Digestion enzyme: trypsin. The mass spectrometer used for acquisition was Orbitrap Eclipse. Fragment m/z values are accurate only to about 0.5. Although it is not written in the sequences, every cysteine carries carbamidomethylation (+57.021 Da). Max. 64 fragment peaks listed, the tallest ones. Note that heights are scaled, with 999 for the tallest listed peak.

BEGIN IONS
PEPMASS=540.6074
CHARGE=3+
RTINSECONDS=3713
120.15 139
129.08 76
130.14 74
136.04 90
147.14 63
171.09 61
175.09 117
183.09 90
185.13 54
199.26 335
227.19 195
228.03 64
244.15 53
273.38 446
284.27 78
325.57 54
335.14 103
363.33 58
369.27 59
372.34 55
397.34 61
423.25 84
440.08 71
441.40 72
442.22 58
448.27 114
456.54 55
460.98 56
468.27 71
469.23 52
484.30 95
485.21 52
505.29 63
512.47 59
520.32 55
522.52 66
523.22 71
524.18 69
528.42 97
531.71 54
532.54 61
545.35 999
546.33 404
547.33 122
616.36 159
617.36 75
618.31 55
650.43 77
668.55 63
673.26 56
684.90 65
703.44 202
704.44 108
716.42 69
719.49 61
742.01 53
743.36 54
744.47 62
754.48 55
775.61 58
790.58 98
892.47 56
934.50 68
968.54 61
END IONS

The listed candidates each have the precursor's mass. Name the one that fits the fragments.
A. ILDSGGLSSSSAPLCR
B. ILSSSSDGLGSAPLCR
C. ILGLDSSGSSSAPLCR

C.

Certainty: 99%
Peak labels:
545.35 → y4
273.38 → y4^2
546.33 → y4 iso1
199.26 → a2
703.44 → y6
227.19 → b2
616.36 → y5
175.09 → y1
448.27 → y3
704.44 → y6 iso1
335.14 → y2
790.58 → y7
484.30 → a5
284.27 → b3
617.36 → y5 iso1
934.50 → y9
397.34 → b4
512.47 → b5
372.34 → b8^2
743.36 → b8